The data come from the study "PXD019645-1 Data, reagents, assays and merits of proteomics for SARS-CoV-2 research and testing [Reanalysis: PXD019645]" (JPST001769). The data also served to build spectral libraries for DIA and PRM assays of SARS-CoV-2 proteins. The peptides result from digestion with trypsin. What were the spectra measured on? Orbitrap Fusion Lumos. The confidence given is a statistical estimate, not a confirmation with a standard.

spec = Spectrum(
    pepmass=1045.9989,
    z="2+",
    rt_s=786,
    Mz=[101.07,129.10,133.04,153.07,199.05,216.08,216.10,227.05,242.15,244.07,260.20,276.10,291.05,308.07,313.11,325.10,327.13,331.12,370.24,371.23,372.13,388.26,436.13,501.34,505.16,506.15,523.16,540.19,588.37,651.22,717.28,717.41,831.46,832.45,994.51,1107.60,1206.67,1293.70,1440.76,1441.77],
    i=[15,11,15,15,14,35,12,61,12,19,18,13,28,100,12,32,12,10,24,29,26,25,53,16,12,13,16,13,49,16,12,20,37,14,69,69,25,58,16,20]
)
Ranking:
- C(cam)M(ox)QSQFSVLYNESLQLK (99%)
Modified residues: carbamidomethylation on C1 and oxidation on M2; Molecular formula: C90H143N23O30S2; Calculated mass: 2089.9813 Da; Explained intensity: 73%; Observed mass: 2089.983 Da; Order not shown by the fragments: C1-M2, L16-K17
What each peak is: y_2 at 260.20; y_3 at 388.26; y_4 at 501.34; y_5 at 588.37; y_6 at 717.41; y_7 at 831.46; y_8 at 994.51; y_9 at 1107.60; y_10 at 1206.67; y_11 at 1293.70; b_2 at 308.07; b_3 at 436.13; b_4 at 523.16; b_5 at 651.22; y_1-18 at 129.10; y_3-18 at 370.24; y_3-17 at 371.23; b_2-64 at 244.07; b_3-64 at 372.13; b_4-18 at 505.16; a_1 at 133.04; int(QS) at 216.10; int(LQ) at 242.15; int(M(ox)Q) at 276.10; int(NES-18) at 313.11; int(NES) at 331.12; immonium Q at 101.07